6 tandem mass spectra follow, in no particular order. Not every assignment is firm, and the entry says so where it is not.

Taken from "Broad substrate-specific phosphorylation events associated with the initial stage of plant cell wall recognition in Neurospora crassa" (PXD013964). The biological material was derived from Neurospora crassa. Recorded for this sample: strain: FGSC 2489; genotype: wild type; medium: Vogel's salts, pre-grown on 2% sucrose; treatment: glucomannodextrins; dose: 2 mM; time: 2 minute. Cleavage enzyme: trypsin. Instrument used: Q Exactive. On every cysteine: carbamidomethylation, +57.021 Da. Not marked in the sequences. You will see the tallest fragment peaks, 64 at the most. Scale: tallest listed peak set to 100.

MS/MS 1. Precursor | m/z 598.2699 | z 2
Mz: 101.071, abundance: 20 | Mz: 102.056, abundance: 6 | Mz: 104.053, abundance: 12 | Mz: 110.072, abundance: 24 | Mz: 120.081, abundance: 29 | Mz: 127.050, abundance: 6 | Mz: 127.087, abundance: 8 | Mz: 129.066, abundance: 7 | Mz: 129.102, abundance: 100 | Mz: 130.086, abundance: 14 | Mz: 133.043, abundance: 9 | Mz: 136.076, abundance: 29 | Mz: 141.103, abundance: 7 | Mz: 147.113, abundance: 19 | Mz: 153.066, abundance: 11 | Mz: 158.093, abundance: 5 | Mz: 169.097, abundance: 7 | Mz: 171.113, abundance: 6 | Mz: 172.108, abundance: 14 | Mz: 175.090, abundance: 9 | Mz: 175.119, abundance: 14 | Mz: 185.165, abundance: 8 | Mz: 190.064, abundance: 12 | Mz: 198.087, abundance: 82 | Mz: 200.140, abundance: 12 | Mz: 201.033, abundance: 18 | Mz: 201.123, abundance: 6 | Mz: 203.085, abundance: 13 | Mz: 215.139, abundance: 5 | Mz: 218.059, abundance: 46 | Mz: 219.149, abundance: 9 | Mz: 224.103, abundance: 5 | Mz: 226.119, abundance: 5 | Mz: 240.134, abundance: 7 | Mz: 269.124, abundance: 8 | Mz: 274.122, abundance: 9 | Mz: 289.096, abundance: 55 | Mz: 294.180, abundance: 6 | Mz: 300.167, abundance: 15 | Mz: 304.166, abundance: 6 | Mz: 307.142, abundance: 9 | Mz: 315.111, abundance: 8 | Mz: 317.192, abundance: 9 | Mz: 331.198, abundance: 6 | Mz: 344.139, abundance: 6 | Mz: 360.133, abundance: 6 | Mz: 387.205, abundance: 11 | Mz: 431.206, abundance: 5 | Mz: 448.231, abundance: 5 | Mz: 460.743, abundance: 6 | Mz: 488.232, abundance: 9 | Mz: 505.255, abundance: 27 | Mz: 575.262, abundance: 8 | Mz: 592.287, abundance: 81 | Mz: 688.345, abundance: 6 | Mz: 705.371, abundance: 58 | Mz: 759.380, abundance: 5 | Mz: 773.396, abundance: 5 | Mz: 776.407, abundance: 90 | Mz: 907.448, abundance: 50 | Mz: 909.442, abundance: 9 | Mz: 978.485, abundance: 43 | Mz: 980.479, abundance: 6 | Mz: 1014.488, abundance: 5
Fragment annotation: y3 (317.192), y4 (448.231), y5 (505.255), y6 (592.287), y7 (705.371), y8 (776.407), y9 (907.448), y10 (978.485), b2 (218.059), b3 (289.096), y1-17 (172.108), y3-17 (300.167), y4-17 (431.206), y5-17 (488.232), y6-17 (575.262), y7-17 (688.345), y8-17 (759.380), a2 (190.064), internal GA-28 (101.071), internal GA (129.066), internal AM-28 (175.090), internal LS (201.123), internal AM (203.085), internal AMA (274.122), internal AMAL (387.205), imm M (104.053), imm C(cam) (133.043)
Top hit: GCAMALSGMGAR[+14.0157]
How sure: unlikely, 35%
Other contenders: another sequence or form (likely, 65%)

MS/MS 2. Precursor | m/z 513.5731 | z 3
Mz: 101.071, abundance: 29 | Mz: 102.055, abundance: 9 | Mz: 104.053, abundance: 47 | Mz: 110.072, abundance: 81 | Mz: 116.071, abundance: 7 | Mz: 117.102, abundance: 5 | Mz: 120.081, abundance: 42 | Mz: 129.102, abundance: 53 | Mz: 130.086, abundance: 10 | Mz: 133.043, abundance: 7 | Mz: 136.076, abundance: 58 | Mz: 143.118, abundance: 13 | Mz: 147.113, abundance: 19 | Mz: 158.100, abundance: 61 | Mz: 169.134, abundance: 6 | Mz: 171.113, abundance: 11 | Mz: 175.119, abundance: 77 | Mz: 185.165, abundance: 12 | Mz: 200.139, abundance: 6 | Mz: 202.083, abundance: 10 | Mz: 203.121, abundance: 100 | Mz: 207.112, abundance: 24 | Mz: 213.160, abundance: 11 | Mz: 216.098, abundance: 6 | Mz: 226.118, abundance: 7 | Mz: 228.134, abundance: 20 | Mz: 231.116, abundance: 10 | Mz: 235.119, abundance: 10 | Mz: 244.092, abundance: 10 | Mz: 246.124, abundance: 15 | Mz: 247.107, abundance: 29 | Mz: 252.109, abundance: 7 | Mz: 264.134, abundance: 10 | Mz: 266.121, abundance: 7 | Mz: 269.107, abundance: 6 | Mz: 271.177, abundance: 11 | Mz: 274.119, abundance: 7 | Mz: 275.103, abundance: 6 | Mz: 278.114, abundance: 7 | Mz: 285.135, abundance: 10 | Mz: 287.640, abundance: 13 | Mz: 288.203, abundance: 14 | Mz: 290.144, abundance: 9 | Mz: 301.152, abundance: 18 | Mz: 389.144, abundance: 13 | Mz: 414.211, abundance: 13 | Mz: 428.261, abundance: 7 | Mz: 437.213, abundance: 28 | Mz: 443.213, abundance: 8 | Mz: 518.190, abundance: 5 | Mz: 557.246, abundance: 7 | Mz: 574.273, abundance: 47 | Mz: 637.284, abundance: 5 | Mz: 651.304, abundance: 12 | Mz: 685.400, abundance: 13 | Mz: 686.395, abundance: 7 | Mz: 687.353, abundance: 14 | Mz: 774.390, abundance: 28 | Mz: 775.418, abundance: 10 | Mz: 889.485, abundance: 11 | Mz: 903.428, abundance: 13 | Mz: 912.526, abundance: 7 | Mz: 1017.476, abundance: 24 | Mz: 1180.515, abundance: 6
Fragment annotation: y1 (175.119), y2 (290.144), y3 (437.213), y4 (574.273), y4(2+) (287.640), y5 (687.353), y6 (774.390), y7 (903.428), y8 (1017.476), b2 (231.116), y4-17 (557.246), y7-18(2+) (443.213), a2 (203.121), internal VQ-28 (200.139), internal NE-28 (216.098), internal VQ (228.134), internal NE (244.092), internal YN (278.114), internal HF (285.135), imm Q (101.071), imm E (102.055), imm M (104.053), imm H (110.072), imm F (120.081), imm Y (136.076)
Top hit: MVQYNESIHFDR
How sure: confident, 99%
Taxon: Neurospora crassa

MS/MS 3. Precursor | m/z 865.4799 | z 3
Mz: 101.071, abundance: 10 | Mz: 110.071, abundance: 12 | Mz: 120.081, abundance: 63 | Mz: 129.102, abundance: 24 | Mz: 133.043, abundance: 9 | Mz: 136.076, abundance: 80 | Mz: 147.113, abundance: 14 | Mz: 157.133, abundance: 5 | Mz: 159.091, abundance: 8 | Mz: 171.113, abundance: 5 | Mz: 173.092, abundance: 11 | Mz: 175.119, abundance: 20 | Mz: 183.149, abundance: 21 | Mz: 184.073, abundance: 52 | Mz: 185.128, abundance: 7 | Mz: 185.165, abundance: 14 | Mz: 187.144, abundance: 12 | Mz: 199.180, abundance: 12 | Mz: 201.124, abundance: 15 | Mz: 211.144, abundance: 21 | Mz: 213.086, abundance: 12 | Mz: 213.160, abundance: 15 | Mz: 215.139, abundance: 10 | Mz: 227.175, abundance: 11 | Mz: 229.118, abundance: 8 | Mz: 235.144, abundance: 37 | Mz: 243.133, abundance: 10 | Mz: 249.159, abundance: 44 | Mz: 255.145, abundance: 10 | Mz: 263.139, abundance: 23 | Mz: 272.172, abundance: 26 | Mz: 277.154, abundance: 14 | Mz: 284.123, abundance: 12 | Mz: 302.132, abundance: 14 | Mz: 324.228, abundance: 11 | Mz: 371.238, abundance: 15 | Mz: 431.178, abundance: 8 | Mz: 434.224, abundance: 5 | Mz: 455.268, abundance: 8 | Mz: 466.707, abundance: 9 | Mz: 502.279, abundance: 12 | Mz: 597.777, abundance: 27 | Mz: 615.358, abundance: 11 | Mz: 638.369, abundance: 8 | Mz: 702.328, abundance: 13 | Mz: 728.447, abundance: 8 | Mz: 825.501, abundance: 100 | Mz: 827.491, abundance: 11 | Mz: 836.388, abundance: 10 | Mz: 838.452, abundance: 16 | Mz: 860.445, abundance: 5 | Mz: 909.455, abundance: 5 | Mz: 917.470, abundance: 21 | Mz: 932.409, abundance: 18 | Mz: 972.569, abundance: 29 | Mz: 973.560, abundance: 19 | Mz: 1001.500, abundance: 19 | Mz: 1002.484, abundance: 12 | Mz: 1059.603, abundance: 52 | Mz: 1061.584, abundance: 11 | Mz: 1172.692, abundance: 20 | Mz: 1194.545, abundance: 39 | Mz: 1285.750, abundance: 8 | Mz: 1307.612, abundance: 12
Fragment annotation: y1 (175.119), y2 (272.172), y3 (371.238), y4 (502.279), y5 (615.358), y6 (728.447), y7 (825.501), y8 (972.569), y9 (1059.603), y10 (1172.692), b2 (263.139), b7 (836.388), b11 (1194.545), b11(2+) (597.777), y2-17 (255.145), y4-17(2+) (243.133), a2 (235.144), internal TA (173.092), internal PL-28 (183.149), internal LT-28 (187.144), internal IL-28 (199.180), internal IS (201.124), internal PL (211.144), internal LT (215.139), internal IL (227.175), internal DI (229.118), internal PLL (324.228), internal PLLM (455.268), imm F (120.081), imm C(cam) (133.043), imm Y (136.076)
Top hit: YVCGDKLTAADILISFPLLMVPR selected as M+2
How sure: probable, 90%
Taxon: Neurospora crassa

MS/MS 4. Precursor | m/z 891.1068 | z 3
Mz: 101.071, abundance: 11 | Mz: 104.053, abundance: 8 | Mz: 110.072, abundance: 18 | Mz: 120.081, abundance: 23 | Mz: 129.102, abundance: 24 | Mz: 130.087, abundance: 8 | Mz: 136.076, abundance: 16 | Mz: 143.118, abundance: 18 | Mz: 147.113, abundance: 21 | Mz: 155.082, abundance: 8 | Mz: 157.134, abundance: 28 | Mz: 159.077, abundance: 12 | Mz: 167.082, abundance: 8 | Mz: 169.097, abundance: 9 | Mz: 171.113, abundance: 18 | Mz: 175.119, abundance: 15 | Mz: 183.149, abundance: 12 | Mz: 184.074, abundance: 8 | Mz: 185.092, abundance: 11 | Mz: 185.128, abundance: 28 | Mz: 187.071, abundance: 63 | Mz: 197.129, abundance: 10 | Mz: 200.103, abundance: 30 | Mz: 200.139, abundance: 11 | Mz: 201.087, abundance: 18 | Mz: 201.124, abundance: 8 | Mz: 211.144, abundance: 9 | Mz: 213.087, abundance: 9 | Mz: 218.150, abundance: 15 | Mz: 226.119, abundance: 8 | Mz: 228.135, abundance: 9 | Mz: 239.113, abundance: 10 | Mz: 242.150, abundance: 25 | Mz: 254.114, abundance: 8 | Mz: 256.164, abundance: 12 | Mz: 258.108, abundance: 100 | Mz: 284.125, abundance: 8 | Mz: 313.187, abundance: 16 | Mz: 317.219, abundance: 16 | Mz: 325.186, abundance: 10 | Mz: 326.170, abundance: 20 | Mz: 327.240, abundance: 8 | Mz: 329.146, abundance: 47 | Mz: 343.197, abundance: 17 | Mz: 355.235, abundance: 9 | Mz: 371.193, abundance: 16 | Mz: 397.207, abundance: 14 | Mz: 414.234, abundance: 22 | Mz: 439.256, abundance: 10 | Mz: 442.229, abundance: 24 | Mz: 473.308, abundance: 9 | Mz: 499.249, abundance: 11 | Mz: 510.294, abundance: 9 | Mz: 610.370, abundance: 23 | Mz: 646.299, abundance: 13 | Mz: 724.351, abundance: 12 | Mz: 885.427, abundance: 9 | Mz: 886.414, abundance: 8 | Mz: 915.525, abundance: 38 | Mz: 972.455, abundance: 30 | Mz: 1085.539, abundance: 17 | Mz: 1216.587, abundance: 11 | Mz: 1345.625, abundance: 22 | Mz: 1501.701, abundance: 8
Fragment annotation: y1 (147.113), y2 (218.150), y3 (317.219), y5 (473.308), y6 (610.370), y8 (885.427), y9 (972.455), y10 (1085.539), y11 (1216.587), y12 (1345.625), y14 (1501.701), b2 (187.071), b3 (258.108), b4 (371.193), b5 (442.229), y1-18 (129.102), y1-17 (130.087), y2-18 (200.139), y2-17 (201.124), a2 (159.077), a4 (343.197), a5 (414.234), internal AIG (242.150), internal AIA (256.164), internal IAQ (313.187), internal IAIG (355.235), imm Q (101.071), imm M (104.053), imm H (110.072)
Top hit: GEAIAIGIAQMNGVEMLSCDHGVVAK selected as M+1
How sure: likely, 70%
Other contenders: GEAIAIGIAQMN[+0.9840]GVEMLSCDHGVVAK (unlikely, 25%)
Taxon: Neurospora crassa

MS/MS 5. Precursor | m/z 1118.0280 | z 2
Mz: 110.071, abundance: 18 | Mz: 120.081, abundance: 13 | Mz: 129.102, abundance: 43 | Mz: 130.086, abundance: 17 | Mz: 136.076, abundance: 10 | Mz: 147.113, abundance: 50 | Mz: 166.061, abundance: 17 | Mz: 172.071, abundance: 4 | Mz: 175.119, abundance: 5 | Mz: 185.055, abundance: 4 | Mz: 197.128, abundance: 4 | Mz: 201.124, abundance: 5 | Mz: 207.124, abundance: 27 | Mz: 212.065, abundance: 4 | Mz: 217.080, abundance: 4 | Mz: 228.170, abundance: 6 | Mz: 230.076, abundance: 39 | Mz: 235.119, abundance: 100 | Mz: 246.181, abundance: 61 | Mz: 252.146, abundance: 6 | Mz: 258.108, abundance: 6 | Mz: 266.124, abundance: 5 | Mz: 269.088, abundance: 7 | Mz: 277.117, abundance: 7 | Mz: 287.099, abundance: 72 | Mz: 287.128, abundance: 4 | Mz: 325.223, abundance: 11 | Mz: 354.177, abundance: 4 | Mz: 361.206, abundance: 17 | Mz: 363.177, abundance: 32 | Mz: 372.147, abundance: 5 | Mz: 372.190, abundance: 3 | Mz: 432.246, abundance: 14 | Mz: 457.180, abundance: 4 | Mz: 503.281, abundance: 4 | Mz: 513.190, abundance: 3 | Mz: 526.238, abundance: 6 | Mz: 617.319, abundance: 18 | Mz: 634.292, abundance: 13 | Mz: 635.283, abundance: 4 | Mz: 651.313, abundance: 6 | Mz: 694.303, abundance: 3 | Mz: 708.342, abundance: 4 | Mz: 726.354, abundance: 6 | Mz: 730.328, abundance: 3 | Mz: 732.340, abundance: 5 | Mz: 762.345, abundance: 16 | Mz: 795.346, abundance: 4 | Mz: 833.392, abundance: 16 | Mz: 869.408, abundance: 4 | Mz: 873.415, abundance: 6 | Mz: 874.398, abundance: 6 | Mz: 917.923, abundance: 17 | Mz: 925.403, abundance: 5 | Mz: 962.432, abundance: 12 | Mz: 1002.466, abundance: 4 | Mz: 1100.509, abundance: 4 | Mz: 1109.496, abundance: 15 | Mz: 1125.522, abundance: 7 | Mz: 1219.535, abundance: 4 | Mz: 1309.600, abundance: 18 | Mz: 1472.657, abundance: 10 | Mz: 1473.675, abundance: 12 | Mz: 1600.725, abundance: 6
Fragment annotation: y1 (147.113), y2 (246.181), y3 (361.206), y4 (432.246), y5 (503.281), y6 (617.319), y7 (732.340), y8 (833.392), y9 (962.432), y10 (1109.496), y12 (1309.600), y13 (1472.657), y14 (1600.725), y15(2+) (869.408), y16(2+) (917.923), b2 (230.076), b3 (287.099), b6 (634.292), b7 (762.345), b8 (925.403), b10 (1125.522), y1-18 (129.102), y1-17 (130.086), y2-18 (228.170), b2-18 (212.065), b3-18 (269.088), internal NG (172.071), internal PH-28 (207.124), internal TD (217.080), internal PH (235.119), internal AAD (258.108), internal HQ (266.124), internal FE (277.117), internal PHQ (363.177), internal DNAA (372.147), internal PHQY (526.238), internal PHQYSL (726.354), imm H (110.071), imm F (120.081), imm Y (136.076)
Top hit: DNGLPHQYSLFETDNAADVK selected as M+1
How sure: confident, 99%
Taxon: Neurospora crassa

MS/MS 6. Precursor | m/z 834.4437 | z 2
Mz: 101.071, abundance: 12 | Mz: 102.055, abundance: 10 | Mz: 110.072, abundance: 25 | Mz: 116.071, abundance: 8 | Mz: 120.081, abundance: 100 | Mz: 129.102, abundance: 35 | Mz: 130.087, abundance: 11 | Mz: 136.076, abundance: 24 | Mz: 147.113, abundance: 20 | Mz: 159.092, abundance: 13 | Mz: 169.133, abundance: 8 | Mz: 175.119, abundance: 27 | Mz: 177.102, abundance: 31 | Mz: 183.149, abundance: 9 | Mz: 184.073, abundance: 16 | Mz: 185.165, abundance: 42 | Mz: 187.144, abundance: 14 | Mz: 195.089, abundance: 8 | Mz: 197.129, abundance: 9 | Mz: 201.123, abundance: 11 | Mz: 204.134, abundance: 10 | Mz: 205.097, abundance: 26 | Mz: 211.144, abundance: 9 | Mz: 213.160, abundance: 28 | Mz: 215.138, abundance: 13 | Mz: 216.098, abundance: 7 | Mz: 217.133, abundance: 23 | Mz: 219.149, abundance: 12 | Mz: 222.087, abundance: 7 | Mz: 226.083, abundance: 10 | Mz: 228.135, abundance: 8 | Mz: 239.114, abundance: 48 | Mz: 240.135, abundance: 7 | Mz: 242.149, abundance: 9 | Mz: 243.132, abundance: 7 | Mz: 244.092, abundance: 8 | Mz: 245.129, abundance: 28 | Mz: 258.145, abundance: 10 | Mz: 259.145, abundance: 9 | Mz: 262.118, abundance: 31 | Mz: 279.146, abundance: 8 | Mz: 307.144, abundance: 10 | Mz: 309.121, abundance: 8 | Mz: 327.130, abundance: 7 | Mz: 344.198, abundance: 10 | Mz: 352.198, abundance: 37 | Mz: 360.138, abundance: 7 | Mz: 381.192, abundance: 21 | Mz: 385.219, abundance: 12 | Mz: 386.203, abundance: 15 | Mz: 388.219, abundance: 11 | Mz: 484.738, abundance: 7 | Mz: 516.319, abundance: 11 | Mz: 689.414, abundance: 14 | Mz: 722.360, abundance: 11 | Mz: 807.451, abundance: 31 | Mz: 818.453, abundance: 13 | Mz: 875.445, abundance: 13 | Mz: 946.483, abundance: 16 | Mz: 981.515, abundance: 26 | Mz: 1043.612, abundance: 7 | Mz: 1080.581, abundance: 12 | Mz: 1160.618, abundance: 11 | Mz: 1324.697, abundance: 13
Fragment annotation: y1 (147.113), y4 (516.319), y7 (875.445), y8 (946.483), y10 (1160.618), b2 (205.097), b3 (262.118), y1-18 (129.102), y1-17 (130.087), y2-17 (258.145), y3-18 (385.219), y3-17 (386.203), a2 (177.102), internal SE[+14.0157]E (360.138), imm Q (101.071), imm E (102.055), imm F (120.081)
Top hit: GFGFVTLASE[+14.0157]ELQQK
How sure: possible, 45%
Other contenders: GFGFVTLASEE[+14.0157]LQQK (possible, 45%)
Taxon: Neurospora crassa